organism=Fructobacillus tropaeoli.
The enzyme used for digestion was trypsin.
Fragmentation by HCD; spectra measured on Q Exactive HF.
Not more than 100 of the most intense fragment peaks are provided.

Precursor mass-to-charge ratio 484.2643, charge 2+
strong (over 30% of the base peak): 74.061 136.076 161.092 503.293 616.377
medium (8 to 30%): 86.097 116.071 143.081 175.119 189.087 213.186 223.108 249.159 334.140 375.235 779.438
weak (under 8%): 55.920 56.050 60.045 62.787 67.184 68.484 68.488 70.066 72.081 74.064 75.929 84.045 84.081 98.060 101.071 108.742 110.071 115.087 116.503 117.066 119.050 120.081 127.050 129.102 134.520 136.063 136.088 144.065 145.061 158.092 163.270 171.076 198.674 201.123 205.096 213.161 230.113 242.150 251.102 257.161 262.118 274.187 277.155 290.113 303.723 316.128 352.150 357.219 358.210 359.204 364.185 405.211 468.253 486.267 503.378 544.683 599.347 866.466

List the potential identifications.
TSYIQTVR (99%)

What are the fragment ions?
60.045 [immonium S], 72.081 [immonium V], 74.061 [a1], 84.045 [immonium Q-NH3], 86.097 [immonium L/I], 101.071 [immonium Q], 136.076 [immonium Y], 158.092 [y1-NH3], 161.092 [a2], 171.076 [b2-H2O], 175.119 [y1], 189.087 [b2], 201.123 [TV internal], 223.108 [SY-CO internal], 230.113 [QT internal], 242.150 [IQ internal], 249.159 [YI-CO internal], 251.102 [SY internal], 257.161 [y2-NH3], 274.187 [y2], 277.155 [YI internal], 334.140 [b3-H2O], 352.150 [b3], 358.210 [y3-NH3], 364.185 [SYI internal], 375.235 [y3], 405.211 [YIQ internal], 486.267 [y4-NH3], 503.293 [y4], 599.347 [y5-NH3], 616.377 [y5], 779.438 [y6], 866.466 [y7]

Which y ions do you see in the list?
y1, y2, y3, y4, y5, y6 and y7.

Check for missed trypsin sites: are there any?
Zero.

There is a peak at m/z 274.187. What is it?
m/z 274.187: y2, the last 2 residues (VR), charge 1+.

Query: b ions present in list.
b2 and b3.